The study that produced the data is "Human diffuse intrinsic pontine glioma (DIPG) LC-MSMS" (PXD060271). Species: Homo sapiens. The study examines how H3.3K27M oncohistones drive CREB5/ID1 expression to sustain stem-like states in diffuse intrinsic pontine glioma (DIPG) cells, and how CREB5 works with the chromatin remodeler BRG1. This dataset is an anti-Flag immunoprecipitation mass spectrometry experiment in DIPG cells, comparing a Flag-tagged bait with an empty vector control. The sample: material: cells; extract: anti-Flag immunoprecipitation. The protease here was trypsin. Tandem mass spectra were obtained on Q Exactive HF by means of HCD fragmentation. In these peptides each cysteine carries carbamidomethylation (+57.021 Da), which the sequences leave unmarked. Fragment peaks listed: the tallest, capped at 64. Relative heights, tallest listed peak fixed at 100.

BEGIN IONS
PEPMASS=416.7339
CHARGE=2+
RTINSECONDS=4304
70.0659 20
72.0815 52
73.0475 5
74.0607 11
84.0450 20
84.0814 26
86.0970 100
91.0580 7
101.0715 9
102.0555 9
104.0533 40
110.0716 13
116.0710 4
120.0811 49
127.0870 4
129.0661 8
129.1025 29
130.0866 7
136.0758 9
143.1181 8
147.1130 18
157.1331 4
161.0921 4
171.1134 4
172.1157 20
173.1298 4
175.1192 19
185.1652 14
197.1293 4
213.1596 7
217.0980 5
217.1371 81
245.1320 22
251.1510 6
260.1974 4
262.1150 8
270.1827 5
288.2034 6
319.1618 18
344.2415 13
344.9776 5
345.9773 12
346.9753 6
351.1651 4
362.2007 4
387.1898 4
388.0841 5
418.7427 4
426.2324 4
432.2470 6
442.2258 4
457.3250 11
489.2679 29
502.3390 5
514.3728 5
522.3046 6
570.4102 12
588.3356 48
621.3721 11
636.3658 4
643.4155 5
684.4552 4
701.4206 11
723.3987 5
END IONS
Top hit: MLVGIGDK (confidence 99%)
Chemical formula: C36H65N9O11S
Theoretical neutral mass: 831.4524 Da
Error: +1.0 ppm
Explained intensity: 58%
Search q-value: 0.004
Source protein: ATP synthase F(1) complex subunit gamma, mitochondrial (ATP5F1C, P36542)
Residues: 129-136
Species: Homo sapiens
Measured neutral mass: 831.453 Da
Specificity: one end was not made by the enzyme
Order taken from the database: G6-D7
Labelled peaks: 147.1130 [y1]; 319.1618 [y3]; 432.2470 [y4]; 489.2679 [y5]; 588.3356 [y6]; 701.4206 [y7]; 245.1320 [b2]; 129.1025 [y1-H2O]; 130.0866 [y1-NH3]; 217.1371 [a2]; 143.1181 [GI-CO internal]; 171.1134 [GI internal]; 185.1652 [LV-CO internal]; 213.1596 [LV internal]; 270.1827 [LVG internal]; 72.0815 [V immonium]; 84.0814 [K-NH3 immonium]; 86.0970 [L/I immonium]; 104.0533 [M immonium]